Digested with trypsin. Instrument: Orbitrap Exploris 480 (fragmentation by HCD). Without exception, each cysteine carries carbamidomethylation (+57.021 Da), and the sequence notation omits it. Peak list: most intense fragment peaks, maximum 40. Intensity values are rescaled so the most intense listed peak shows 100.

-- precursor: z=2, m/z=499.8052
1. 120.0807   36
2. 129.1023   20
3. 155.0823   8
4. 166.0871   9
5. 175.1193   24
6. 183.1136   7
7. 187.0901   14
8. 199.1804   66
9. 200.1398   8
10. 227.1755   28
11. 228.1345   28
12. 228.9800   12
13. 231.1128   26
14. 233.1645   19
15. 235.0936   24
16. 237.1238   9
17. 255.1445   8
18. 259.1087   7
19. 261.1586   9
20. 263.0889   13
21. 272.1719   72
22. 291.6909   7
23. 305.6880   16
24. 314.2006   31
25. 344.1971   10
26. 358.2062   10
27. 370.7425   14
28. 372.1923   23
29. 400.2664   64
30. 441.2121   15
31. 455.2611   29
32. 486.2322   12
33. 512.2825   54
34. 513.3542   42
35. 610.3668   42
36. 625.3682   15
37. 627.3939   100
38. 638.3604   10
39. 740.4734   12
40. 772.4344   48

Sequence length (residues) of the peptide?
9 residues in total.

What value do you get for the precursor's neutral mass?
It is 997.596 Da, since (m/z − 1.00728) × 2 gives that value.

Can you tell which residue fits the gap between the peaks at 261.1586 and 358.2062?
Between the peaks lies a gap of 97.0476, matching proline (P), for which the residue mass is 97.0528.

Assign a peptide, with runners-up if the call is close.
1) LIFIGPPNK (confidence 99%)

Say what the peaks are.
261.1586: y2 +NK; 358.2062: y3 +P; 455.2611: y4 +P; 228.1345: y4^2+; 512.2825: y5 +G; 625.3682: y6 +I; 772.4344: y7 +F; 227.1755: b2 +LI; 129.1023: y1-H2O; 199.1804: a2; 120.0807: imm(F)

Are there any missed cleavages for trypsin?
There are none.

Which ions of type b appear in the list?
b2.

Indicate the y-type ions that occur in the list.
y2, y3, y4, y5, y6 and y7.